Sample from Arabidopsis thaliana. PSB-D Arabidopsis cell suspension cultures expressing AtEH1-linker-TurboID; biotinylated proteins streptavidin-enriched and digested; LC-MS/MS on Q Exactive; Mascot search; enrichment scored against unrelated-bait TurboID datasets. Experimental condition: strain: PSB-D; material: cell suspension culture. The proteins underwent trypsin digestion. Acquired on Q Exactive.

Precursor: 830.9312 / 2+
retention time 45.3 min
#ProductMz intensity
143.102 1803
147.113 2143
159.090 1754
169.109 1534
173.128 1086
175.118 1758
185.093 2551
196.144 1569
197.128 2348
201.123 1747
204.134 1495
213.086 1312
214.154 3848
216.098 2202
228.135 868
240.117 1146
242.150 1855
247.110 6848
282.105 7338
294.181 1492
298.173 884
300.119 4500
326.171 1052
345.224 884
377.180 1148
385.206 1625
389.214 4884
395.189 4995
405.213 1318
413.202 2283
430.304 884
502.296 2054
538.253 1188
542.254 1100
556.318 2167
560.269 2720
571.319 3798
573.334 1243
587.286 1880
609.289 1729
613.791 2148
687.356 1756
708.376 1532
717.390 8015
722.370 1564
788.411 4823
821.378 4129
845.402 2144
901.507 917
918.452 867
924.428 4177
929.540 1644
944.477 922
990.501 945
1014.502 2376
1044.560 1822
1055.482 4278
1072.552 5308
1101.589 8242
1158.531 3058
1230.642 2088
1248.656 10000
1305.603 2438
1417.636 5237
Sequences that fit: {"DPSLFGDLVGSAIGQGK": "99%"}
Theoretical neutral mass: 1659.8468 Da
Share of listed intensity explained: 50%
Bonds covered: 13 of 16
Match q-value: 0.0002
Observed mass: 1659.848 Da
Fragment matches:
147.113  y1
173.128  internal-SL-CO
185.093  a2
201.123  internal-SL
204.134  y2
213.086  b2
216.098  internal-GSA
242.150  internal-AIG
282.105  b3-H2O
298.173  internal-PSL
300.119  b3
385.206  a4
389.214  y4
395.189  b4-H2O
405.213  internal-SLFG
413.202  b4
502.296  y5
542.254  b5-H2O
560.269  b5
573.334  y6
717.390  y8
845.402  b8
929.540  y10
944.477  b9
1044.560  y11
1101.589  y12
1230.642  y13-H2O
1248.656  y13